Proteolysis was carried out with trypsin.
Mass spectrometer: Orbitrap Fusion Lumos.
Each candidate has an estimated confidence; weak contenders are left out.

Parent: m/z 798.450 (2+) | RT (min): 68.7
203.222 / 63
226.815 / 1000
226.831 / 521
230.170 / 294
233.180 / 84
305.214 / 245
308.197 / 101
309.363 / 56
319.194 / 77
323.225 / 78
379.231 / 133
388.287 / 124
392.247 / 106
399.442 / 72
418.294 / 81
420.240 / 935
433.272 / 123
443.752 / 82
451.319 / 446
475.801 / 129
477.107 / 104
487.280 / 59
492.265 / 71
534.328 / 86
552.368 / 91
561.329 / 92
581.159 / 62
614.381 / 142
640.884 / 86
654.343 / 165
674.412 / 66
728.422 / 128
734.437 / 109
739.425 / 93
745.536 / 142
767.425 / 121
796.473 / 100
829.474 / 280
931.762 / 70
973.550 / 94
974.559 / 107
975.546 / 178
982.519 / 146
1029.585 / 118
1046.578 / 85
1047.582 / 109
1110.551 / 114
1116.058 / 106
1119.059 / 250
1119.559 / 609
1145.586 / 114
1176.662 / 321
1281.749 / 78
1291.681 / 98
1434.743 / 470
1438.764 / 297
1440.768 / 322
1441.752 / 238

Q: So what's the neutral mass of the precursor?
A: That works out to 1594.885 Da: (m/z − 1.00728) × 2.

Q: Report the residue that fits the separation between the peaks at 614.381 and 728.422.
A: Gap 114.041: asparagine (N), residue mass 114.043.

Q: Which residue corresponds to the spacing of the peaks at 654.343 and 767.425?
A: Here the gap is 113.082, a match for leucine or isoleucine (L/I) with its residue mass of 113.084.

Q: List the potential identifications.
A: (+304.21)-N(+0.98)FSITNYK(+304.21)
Confidence: 99%
Could also be: none close

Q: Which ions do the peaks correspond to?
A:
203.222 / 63 [unassigned]
226.815 / 1000 [unassigned]
226.831 / 521 [unassigned]
230.170 / 294 [unassigned]
233.180 / 84 [unassigned]
305.214 / 245 [cleaved tag]
308.197 / 101 [unassigned]
309.363 / 56 [unassigned]
319.194 / 77 [unassigned]
323.225 / 78 [unassigned]
379.231 / 133 [unassigned]
388.287 / 124 [unassigned]
392.247 / 106 [a1]
399.442 / 72 [unassigned]
418.294 / 81 [unassigned]
420.240 / 935 [b1]
433.272 / 123 [unassigned]
443.752 / 82 [unassigned]
451.319 / 446 [y1]
475.801 / 129 [unassigned]
477.107 / 104 [unassigned]
487.280 / 59 [unassigned]
492.265 / 71 [unassigned]
534.328 / 86 [unassigned]
552.368 / 91 [unassigned]
561.329 / 92 [unassigned]
581.159 / 62 [unassigned]
614.381 / 142 [y2]
640.884 / 86 [unassigned]
654.343 / 165 [b3]
674.412 / 66 [unassigned]
728.422 / 128 [y3]
734.437 / 109 [unassigned]
739.425 / 93 [a4]
745.536 / 142 [unassigned]
767.425 / 121 [b4]
796.473 / 100 [unassigned]
829.474 / 280 [y4]
931.762 / 70 [unassigned]
973.550 / 94 [unassigned]
974.559 / 107 [unassigned]
975.546 / 178 [unassigned]
982.519 / 146 [b6]
1029.585 / 118 [y6]
1046.578 / 85 [unassigned]
1047.582 / 109 [unassigned]
1110.551 / 114 [unassigned]
1116.058 / 106 [unassigned]
1119.059 / 250 [unassigned]
1119.559 / 609 [unassigned]
1145.586 / 114 [b7]
1176.662 / 321 [y7]
1281.749 / 78 [unassigned]
1291.681 / 98 [unassigned]
1434.743 / 470 [unassigned]
1438.764 / 297 [unassigned]
1440.768 / 322 [unassigned]
1441.752 / 238 [unassigned]